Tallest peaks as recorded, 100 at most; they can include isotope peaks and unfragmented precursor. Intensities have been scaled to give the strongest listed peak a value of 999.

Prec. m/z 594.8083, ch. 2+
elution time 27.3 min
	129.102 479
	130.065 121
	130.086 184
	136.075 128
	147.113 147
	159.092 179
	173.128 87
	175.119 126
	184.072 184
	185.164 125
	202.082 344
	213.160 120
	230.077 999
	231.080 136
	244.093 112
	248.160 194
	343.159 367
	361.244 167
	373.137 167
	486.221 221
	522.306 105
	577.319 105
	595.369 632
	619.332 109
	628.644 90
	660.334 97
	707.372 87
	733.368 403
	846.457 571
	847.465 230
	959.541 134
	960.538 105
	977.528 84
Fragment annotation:
| m/z | ion |
|---|---|
| 147.113 | y1+ +K |
| 248.160 | y2+ +T |
| 361.244 | y3+ +I |
| 619.332 | y5+ +EE |
| 733.368 | y6+ +N |
| 846.457 | y7+ +L |
| 959.541 | y8+ +I |
| 230.077 | b2+ +ND |
| 343.159 | b3+ +I |
| 129.102 | y1-H2O+ |
| 130.086 | y1-NH3+ |
| 202.082 | a2+ |
| 244.093 | internal NE |
| 373.137 | internal NEE |
| 486.221 | internal LNEE |
| 231.080 | b2+ 13C |
| 847.465 | y7+ 13C |
| 960.538 | y8+ 13C |
Putative peptide: NDILNEEITK, probability 0.99
Theoretical neutral mass: 1187.6034 Da | Error: -1.1 ppm | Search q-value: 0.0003 | Observed mass: 1187.602 Da | Order not shown by the fragments: N1-D2

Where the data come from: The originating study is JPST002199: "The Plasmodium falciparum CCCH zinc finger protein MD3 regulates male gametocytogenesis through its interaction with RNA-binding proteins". The study asks how the CCCH zinc finger protein MD3 controls male gametocyte development in Plasmodium falciparum. Proximity labelling (BioID) of MD3 in gametocytes, followed by mass spectrometry of the biotinylated proteins, was used to map its interaction network. Sample conditions: organism: Plasmodium falciparum. The digest was prepared with trypsin. Dissociation method: HCD.